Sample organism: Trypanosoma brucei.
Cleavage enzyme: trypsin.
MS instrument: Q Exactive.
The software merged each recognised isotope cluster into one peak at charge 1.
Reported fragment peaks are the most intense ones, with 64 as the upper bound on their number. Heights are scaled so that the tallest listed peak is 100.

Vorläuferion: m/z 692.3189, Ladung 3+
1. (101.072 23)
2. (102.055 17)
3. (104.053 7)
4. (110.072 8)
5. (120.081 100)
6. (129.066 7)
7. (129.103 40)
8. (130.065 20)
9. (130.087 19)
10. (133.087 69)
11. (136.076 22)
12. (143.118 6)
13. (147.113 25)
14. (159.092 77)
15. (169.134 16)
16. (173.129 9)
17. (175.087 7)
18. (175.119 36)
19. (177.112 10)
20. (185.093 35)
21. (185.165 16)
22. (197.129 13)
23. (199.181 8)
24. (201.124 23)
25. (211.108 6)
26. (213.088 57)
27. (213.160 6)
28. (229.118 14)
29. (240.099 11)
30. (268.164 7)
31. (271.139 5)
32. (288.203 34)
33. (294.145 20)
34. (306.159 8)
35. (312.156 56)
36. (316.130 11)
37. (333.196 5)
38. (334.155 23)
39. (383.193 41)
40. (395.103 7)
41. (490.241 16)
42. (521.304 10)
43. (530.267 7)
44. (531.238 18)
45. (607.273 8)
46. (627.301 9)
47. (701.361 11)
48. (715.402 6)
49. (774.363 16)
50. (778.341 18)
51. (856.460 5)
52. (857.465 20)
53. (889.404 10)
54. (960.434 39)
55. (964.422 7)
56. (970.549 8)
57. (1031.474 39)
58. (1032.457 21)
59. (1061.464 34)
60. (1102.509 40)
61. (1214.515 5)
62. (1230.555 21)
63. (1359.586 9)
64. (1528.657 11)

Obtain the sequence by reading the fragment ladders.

A precursor at m/z 692.3189 with charge 3+ means a neutral mass of 2073.935 Da.

y-ion ladder, read starting at the C-terminus, from H2O plus a proton (19.018):
y1 175.119: +156.101 = R
y3 490.241: +315.122 = possibly E + W (order not shown)
y4 627.301: +137.060 = H
y5 774.363: +147.062 = F
y6 889.404: +115.041 = D
y7 960.434: +71.030 = A
y8 1031.474: +71.040 = A
y9 1102.509: +71.035 = A
y10 1230.555: +128.046 = Q
Difference between MH+ and the last y ion: 844.39 = an unassigned stretch

We read the b series from the N-terminus, starting from a proton (1.007):
b2 213.088: +212.081 = possibly D + P (order not shown)
b3 312.156: +99.068 = V
b4 383.193: +71.037 = A
b5 530.267: +147.074 = F

From b 530.267, y 1230.555 and the neutral mass: 315.13 = possibly E + W (order not shown)

These steps get as far as {212.081}VAF{315.13}QAAADFH{315.122}R, leaving the gaps open.

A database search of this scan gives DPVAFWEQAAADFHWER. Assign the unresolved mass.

DP weighs 212.080, for the gap of 212.081.
WE weighs 315.122, for the gap of 315.13.
WE weighs 315.122, for the gap of 315.122.
Its calculated mass is 2073.933 Da, and the precursor gives 2073.935.

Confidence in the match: high, 99%
Peak labels: 101.072 [Imm-Q], 102.055 [Imm-E], 110.072 [Imm-H], 120.081 [Imm-F], 159.092 [Imm-W], 169.134 [PV-CO internal], 175.119 [y1], 185.093 [a2], 197.129 [PV internal], 213.088 [b2], 268.164 [PVA internal], 271.139 [QAA internal], 294.145 [b3-H2O], 306.159 [FW-CO internal], 312.156 [b3], 316.130 [WE internal], 334.155 [FW internal], 383.193 [b4], 490.241 [y3], 530.267 [b5], 607.273 [y10-NH3^2+], 627.301 [y4], 774.363 [y5], 889.404 [y6], 960.434 [y7], 1031.474 [y8], 1102.509 [y9], 1230.555 [y10], 1528.657 [y12-NH3]